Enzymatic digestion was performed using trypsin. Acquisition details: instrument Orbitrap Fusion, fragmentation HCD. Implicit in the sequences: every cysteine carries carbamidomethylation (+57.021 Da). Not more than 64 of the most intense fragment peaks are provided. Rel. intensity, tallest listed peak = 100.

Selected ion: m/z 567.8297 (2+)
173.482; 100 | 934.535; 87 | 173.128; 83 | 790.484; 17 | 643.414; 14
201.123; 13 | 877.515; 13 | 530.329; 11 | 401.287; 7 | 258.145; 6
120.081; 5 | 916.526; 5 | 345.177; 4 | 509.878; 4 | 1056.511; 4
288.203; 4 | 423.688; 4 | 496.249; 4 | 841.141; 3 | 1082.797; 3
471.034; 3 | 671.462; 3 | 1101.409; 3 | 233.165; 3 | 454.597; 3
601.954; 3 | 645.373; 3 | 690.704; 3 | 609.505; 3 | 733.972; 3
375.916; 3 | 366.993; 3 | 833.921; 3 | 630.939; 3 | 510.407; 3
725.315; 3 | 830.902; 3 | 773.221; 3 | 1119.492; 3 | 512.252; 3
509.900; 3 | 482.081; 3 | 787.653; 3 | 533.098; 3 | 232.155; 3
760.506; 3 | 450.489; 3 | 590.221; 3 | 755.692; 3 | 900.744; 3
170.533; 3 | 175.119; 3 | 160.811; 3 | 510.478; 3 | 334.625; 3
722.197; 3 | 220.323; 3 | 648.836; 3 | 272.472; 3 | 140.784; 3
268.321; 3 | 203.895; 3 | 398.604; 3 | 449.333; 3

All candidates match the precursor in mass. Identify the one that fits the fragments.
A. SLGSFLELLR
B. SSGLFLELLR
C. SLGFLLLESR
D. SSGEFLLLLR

A: SLGSFLELLR.

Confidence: 0.99
Matched peaks: 934.54 is y(8), 173.13 is a(2), 790.48 is y(6), 643.41 is y(5), 201.12 is b(2), 877.52 is y(7), 530.33 is y(4), 401.29 is y(3), 258.15 is b(3), 120.08 is Imm-F, 916.53 is y(8)-H2O, 345.18 is b(4), 288.20 is y(2), 175.12 is y(1)